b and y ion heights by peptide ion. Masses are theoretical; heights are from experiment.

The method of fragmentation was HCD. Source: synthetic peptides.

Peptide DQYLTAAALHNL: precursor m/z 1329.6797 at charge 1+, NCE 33
383.204   100 "y3"; 407.156   48 "b3"; 244.093   36 "b2"; 834.399   36 "b8";
763.362   32 "b7"; 496.288   28 "y4"; 567.325   26 "y5"; 638.362   21 "y6";
520.240   17 "b4"; 1084.542   17 "b10"; 692.325   16 "b6"; 810.447   16 "y8";
709.399   15 "y7"; 1198.585   14 "b11"; 621.288   13 "b5"; 947.483   10 "b9";
246.145   10 "y2"; 923.531   5 "y9"; 1086.594   3 "y10"; 1214.653   3 "y11"

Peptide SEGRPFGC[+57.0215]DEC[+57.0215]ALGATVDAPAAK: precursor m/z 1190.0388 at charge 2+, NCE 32
386.240   100 "y4"; 457.277   60 "y5"; 1922.801   25 "b18"; 572.304   21 "y6";
1006.405   19 "b9"; 218.150   18 "y2"; 1479.599   15 "b13"; 1082.001   13 "y21^2";
430.204   12 "b4"; 900.479   11 "y10"; 1993.838   11 "b19"; 671.372   11 "y7";
772.420   10 "y8"; 768.814   7 "b14^2"; 1366.515   7 "b12"; 1607.658   7 "b15";
1536.621   6 "b14"; 804.333   6 "b15^2"; 147.113   6 "y1"; 683.761   6 "b12^2";
1708.705   6 "b16"; 1135.447   5 "b10"; 1295.478   5 "b11"; 961.904   5 "b18^2";
997.423   5 "b19^2"; 843.457   5 "y9"; 289.187   4 "y3"; 1013.563   4 "y11";
1373.673   4 "y14"; 740.303   4 "b13^2"; 1807.774   3 "b17"; 1084.600   3 "y12";
904.391   3 "b17^2"; 674.326   2 "b6"; 1949.873   2 "y19"; 854.856   2 "b16^2";
1081.468   2 "b21^2"; 975.440   2 "y19^2"

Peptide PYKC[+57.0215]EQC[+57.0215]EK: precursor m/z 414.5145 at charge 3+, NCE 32
147.113   100 "y1"; 853.318   85 "y6"; 491.210   45 "y7^2"; 572.742   39 "y8^2";
436.186   33 "y3"; 693.287   23 "y5"; 564.245   15 "y4"

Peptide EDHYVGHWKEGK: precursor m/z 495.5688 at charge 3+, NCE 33
647.351   100 "y5"; 204.134   63 "y2"; 461.272   57 "y4"; 333.177   54 "y3";
552.285   48 "y9^2"; 382.136   47 "b3"; 421.219   41 "y7^2"; 392.709   31 "y6^2";
841.432   29 "y7"; 669.797   28 "b11^2"; 701.289   22 "b6"; 470.754   22 "y8^2";
620.815   21 "y10^2"; 545.199   20 "b4"; 147.113   19 "y1"; 838.348   14 "b7";
940.500   13 "y8"; 167.092   12 "y3^2"; 324.179   11 "y5^2"; 644.267   10 "b5";
576.765   9 "b9^2"; 784.410   8 "y6"; 419.678   7 "b7^2"; 1103.563   4 "y9";
245.077   3 "b2"

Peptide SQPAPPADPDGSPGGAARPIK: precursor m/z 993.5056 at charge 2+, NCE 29
801.915   100 "y17^2"; 1222.654   31 "y13"; 885.960   28 "y19^2"; 216.098   16 "b2";
1602.823   15 "y17"; 1010.574   9 "y11"; 384.188   6 "b4"; 313.151   5 "b3";
1505.771   5 "y16"; 866.521   4 "y9"; 1337.681   4 "y14"; 753.389   3 "y16^2";
764.357   2 "b8"; 1770.913   2 "y19"; 481.241   1 "b5"; 1673.861   1 "y18";
611.831   1 "y13^2"

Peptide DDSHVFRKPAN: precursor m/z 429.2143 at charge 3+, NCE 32
133.061   100 "y1"; 528.291   92 "y9^2"; 484.775   82 "y8^2"; 231.061   65 "b2";
732.415   54 "y6"; 831.484   50 "y7"; 416.245   48 "y7^2"; 577.291   38 "b10^2";
585.804   34 "y10^2"; 301.151   26 "y3"; 455.152   25 "b4"; 366.711   18 "y6^2";
493.246   18 "b8^2"; 585.347   11 "y5"; 541.773   8 "b9^2"; 204.098   6 "y2";
293.177   2 "y5^2"; 985.485   2 "b8"; 857.390   2 "b7"; 968.542   1 "y8";
318.093   1 "b3"

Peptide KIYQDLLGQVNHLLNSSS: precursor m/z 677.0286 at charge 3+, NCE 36
705.380   100 "b12^2"; 761.419   88 "b6"; 106.050   79 "y1"; 761.922   78 "b13^2";
648.335   74 "b5"; 193.082   70 "y2"; 875.486   61 "b15^2"; 818.464   50 "b14^2";
691.375   42 "y13^2"; 874.503   33 "b7"; 242.186   18 "b2"; 1059.583   16 "b9";
931.525   14 "b8"; 919.002   14 "b16^2"; 1272.695   14 "b11"; 280.114   12 "y3";
533.308   9 "b4"; 324.671   8 "b5^2"; 381.213   8 "b6^2"; 1158.652   6 "b10";
871.427   6 "y8"; 394.157   5 "y4"; 466.266   5 "b8^2"; 579.830   4 "b10^2";
437.755   4 "b7^2"; 970.495   3 "y9"; 1155.575   3 "y11"; 530.295   3 "b9^2";
1409.754   2 "b12"

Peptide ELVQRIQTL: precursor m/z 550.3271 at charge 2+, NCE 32
857.520   100 "y7"; 758.452   93 "y6"; 243.134   46 "b2"; 233.150   45 "y2";
630.393   35 "y5"; 867.505   29 "b7"; 132.102   23 "y1"; 626.362   20 "b5";
739.446   13 "b6"; 968.552   4 "b8"; 970.604   4 "y8"; 361.208   3 "y3";
342.202   3 "b3"; 429.264   2 "y7^2"; 484.780   1 "b8^2"; 470.261   1 "b4";
434.256   1 "b7^2"

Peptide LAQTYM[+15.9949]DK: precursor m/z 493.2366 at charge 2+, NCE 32
147.113   100 "y1"; 185.128   95 "b2"; 673.286   87 "y5"; 872.382   48 "y7";
572.238   48 "y4"; 801.345   37 "y6"; 409.175   32 "y3"; 262.140   20 "y2";
313.187   14 "b3"

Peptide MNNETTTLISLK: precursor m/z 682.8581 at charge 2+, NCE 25
876.540   100 "y8"; 1119.626   91 "y10"; 246.091   58 "b2"; 347.229   55 "y3";
775.492   41 "y7"; 1005.583   37 "y9"; 489.176   25 "b4"; 460.313   23 "y4";
147.113   20 "y1"; 1233.668   20 "y11"; 617.338   19 "y11^2"; 573.397   14 "y5";
674.445   14 "y6"; 360.134   14 "b3"; 560.316   5 "y10^2"; 260.197   4 "y2"